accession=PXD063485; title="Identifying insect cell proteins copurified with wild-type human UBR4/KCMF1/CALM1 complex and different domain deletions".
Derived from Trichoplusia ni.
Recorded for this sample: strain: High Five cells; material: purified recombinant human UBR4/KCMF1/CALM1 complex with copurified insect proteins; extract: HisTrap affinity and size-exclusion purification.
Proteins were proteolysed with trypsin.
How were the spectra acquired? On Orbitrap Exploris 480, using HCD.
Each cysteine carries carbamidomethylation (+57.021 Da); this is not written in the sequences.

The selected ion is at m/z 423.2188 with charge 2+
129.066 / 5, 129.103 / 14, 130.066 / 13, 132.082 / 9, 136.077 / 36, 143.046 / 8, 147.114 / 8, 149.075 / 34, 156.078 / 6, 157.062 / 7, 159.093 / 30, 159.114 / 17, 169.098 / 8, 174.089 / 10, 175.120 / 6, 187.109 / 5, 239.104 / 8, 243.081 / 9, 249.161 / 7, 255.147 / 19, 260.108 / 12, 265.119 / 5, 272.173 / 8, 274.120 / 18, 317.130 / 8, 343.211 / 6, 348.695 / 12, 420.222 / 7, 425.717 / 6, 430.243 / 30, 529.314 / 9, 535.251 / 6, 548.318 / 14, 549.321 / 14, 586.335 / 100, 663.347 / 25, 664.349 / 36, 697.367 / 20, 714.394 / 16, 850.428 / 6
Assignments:
159.114	int VS-CO
169.098	int AP
175.120	y1
187.109	int VS
243.081	b2-NH3
255.147	y2-NH3
260.108	b2
272.173	y2
317.130	b3
343.211	y3
348.695	y7-H2O^2
430.243	y4
529.314	y5
586.335	y6
697.367	y7-NH3
714.394	y7
Possible sequences:
* MQGVSAPR - secure
Theoretical neutral mass: 844.4225 Da; Precursor mass error: +0.6 ppm; Matched intensity: 46%; Species: Trichoplusia ni; Measured neutral mass: 844.423 Da